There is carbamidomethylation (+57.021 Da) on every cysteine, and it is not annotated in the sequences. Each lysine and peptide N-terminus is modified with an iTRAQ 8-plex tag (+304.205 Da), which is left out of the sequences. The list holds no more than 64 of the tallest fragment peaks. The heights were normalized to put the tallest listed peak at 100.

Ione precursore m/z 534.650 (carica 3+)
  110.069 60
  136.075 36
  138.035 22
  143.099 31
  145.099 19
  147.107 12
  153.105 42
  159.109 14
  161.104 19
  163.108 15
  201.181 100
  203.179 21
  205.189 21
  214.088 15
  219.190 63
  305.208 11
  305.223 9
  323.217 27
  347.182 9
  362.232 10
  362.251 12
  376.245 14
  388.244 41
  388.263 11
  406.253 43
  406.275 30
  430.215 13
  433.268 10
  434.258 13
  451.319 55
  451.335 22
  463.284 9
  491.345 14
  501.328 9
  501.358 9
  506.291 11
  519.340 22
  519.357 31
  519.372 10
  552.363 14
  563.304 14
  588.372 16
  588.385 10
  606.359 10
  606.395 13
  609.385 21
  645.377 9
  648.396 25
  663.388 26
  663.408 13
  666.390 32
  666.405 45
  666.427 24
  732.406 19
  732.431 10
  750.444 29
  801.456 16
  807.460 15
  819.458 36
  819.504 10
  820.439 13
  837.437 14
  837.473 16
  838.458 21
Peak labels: {"whole tag": 305.208, "b1": 406.253, "y1": 451.319, "a2": 491.345, "b2-H2O": 501.328, "b2": 519.340, "y2": 552.363, "b3-H2O": 588.372, "y3": 609.385, "b4-H2O": 645.377, "y4-H2O": 648.396, "b4": 663.388, "y4": 666.405, "b5-H2O": 732.431, "b5": 750.444, "b6-H2O": 819.458, "b6": 837.473}
Sequence: TISGSSVGGTK
Reliability: 99%
Matched intensity: 29%
Bonds covered: 9 of 10
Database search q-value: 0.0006
Protein match: Enoyl reductase (ER) domain-containing protein (Ahy_A10g050874, A0A445BAT0)

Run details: Species: Arachis hypogaea. The sample: run type: fraction series; material: shell; extract: high-pH reversed-phase peptide fraction; itraq channels: mixed treatment conditions. Cleaved with trypsin. Measurements were performed with TripleTOF 5600 as the instrument.